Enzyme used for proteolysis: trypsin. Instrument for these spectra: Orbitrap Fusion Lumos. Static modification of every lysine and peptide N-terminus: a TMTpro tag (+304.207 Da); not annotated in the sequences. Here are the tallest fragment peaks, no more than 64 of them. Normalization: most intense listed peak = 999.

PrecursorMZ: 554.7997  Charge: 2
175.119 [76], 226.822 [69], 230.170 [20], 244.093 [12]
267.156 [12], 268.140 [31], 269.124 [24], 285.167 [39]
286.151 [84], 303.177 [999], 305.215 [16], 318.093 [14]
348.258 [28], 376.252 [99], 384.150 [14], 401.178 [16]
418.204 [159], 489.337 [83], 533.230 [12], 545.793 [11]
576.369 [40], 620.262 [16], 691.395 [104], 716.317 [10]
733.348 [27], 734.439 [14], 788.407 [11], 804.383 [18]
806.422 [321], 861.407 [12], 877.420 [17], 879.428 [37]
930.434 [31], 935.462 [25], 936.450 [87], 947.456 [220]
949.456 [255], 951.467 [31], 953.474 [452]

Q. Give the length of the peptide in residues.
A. Residues: 7.

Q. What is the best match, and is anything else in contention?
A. ALSDDQR [high]

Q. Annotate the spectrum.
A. y1 175.119 | internal-DQ 244.093 | y2-H2O 285.167 | y2-NH3 286.151 | y2 303.177 | intact tag 305.215 | internal-SDD 318.093 | a1 348.258 | b1 376.252 | y3-NH3 401.178 | y3 418.204 | b2 489.337 | y4 533.230 | prec-H2O^2 545.793 | b3 576.369 | y5 620.262 | b4 691.395 | y6-NH3 716.317 | y6 733.348 | b5-H2O 788.407 | b5 806.422

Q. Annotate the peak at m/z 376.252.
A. Ion b1 is the peak at m/z 376.252: the first residue (A), charge 1+.

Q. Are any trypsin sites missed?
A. No missed cleavages.